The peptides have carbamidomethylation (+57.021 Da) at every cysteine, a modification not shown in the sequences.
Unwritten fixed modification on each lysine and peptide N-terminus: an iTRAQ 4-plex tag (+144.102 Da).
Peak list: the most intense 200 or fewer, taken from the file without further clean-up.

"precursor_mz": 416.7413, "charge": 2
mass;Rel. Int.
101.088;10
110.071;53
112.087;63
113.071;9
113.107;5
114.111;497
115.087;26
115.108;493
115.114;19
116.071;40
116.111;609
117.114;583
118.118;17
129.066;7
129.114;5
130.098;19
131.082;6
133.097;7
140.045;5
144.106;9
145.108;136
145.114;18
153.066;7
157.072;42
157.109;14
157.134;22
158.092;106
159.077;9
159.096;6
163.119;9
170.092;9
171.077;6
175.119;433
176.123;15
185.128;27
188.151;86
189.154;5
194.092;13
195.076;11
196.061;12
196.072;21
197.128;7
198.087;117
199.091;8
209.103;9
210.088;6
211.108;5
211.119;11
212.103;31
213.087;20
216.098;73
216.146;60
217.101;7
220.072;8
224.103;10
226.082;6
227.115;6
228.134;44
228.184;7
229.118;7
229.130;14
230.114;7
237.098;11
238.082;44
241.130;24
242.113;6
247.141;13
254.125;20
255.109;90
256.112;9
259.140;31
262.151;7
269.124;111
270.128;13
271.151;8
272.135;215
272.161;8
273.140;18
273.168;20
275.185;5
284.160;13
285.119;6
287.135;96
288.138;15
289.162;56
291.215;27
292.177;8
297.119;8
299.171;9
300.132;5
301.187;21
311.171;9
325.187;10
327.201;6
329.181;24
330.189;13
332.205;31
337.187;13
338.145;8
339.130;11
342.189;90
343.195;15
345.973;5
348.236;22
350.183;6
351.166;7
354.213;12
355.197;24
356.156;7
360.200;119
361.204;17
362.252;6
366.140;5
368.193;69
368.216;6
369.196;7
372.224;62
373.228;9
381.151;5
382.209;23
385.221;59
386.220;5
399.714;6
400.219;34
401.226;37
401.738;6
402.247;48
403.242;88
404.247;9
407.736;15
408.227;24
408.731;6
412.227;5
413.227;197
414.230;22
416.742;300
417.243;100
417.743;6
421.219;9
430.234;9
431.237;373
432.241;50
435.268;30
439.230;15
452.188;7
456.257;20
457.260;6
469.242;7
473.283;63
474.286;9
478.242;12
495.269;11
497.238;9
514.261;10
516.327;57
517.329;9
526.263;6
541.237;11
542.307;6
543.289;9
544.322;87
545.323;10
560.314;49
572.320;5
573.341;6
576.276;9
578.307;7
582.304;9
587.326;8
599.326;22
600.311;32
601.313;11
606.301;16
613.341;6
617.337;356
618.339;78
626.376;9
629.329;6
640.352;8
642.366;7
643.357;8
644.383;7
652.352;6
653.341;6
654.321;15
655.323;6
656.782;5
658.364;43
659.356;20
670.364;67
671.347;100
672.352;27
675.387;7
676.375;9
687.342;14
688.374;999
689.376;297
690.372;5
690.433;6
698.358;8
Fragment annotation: 175.119 y1 +R, 289.162 y2 +N, 402.247 y3 +L, 473.283 y4 +A, 560.314 y5 +S, 617.337 y6 +G, 216.146 b1 +A, 273.168 b2 +G, 360.200 b3 +S, 431.237 b4 +A, 544.322 b5 +L, 658.364 b6 +N, 157.109 y1-H2O, 158.092 y1-NH3, 271.151 y2-H2O, 272.135 y2-NH3, 385.221 y3-NH3, 456.257 y4-NH3, 542.307 y5-H2O, 543.289 y5-NH3, 599.326 y6-H2O, 600.311 y6-NH3, 342.189 b3-H2O, 413.227 b4-H2O, 640.352 b6-H2O, 188.151 a1, 332.205 a3, 403.242 a4, 516.327 a5, 407.736 precursor-H2O++, 408.227 precursor-NH3++, 416.742 precursor++, 131.082 internal SA-CO, 157.134 internal AL-CO, 159.077 internal SA, 185.128 internal AL, 198.087 internal GSA-H2O, 216.098 internal GSA, 228.134 internal LN, 272.161 internal SAL, 299.171 internal ALN, 329.181 internal GSAL, 112.087 imm. R-NH3, 129.114 imm. R, 145.108 whole tag, 114.111 reporter ion, 115.108 reporter ion, 115.114 reporter ion, 116.111 reporter ion, 117.114 reporter ion, 118.118 reporter ion M+1, 159.096 y1-NH3 M+1, 176.123 y1 M+1, 189.154 a1 M+1, 199.091 internal GSA-H2O M+1, 217.101 internal GSA M+1, 273.140 y2-NH3 M+1, 343.195 b3-H2O M+1, 361.204 b3 M+1, 404.247 a4 M+1, 408.731 precursor-NH3++ M+1, 414.230 b4-H2O M+1, 417.243 precursor++ M+1, 417.743 precursor++ M+2, 432.241 b4 M+1, 457.260 y4-NH3 M+1, 474.286 y4 M+1, 517.329 a5 M+1, 545.323 b5 M+1, 601.313 y6-NH3 M+1, 618.339 y6 M+1
First choice: AGSALNR (99%)
Modified residues: only the fixed ones
Elemental formula: C31[13C]3H61N12[15N]O11
Error: -0.5 ppm
Intensity explained: 65%
Protein match: Aconitate hydratase, mitochondrial (Aco2, Q99KI0)
Organism: Mus musculus
Residues whose order the peaks leave open: none

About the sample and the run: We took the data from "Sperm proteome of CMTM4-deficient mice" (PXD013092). The origin of the sample is Mus musculus. Recorded for this sample: material: sperm; itraq mix: Cmtm4 knockout and wild type. The proteins had been digested by trypsin. The instrument used was Q Exactive.